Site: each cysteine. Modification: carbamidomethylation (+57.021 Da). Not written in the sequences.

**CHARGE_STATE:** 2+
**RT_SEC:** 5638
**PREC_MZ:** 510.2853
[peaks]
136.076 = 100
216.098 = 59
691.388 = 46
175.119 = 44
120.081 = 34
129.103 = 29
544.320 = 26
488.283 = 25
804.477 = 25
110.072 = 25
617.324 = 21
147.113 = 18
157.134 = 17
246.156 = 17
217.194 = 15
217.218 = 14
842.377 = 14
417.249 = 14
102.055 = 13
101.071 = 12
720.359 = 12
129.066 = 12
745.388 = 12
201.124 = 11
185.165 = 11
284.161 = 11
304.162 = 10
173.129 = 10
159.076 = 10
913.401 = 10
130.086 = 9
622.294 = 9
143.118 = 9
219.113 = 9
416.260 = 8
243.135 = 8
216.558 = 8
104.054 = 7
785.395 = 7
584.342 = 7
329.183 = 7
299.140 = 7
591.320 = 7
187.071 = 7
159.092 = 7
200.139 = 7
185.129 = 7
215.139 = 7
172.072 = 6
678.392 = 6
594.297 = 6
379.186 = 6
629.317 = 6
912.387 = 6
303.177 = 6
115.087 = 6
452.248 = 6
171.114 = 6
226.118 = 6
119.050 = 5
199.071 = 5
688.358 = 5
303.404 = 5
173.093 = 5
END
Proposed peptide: TNIFQIQR
Reliability: 99%
PTMs: none | Elemental formula: C45H74N14O13 | Monoisotopic mass: 1018.5560 Da | Share of listed intensity explained: 30% | Cleavages seen: 6 of 7 | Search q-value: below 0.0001 | Source protein: E3 ubiquitin-protein ligase HUWE1 (HUWE1, Q7Z6Z7) | Precursor neutral mass: 1018.556 Da | Order not fixed by the main ion series: T1-N2
Ions assigned: 175.12: y1 | 303.18: y2 | 416.26: y3 | 544.32: y4 | 691.39: y5 | 804.48: y6 | 216.10: b2 | 329.18: b3 | 199.07: b2-NH3 | 101.07: immonium Q | 120.08: immonium F

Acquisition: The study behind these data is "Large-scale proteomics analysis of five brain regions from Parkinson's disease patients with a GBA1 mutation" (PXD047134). Material from Homo sapiens was analysed. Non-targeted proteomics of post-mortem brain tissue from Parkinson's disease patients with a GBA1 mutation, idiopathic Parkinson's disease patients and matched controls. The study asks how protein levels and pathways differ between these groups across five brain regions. Sample conditions: material: brain tissue; clinical group: idiopathic Parkinson's disease. Peptides were produced with trypsin as the protease. How were the spectra acquired? On Q Exactive HF, using HCD.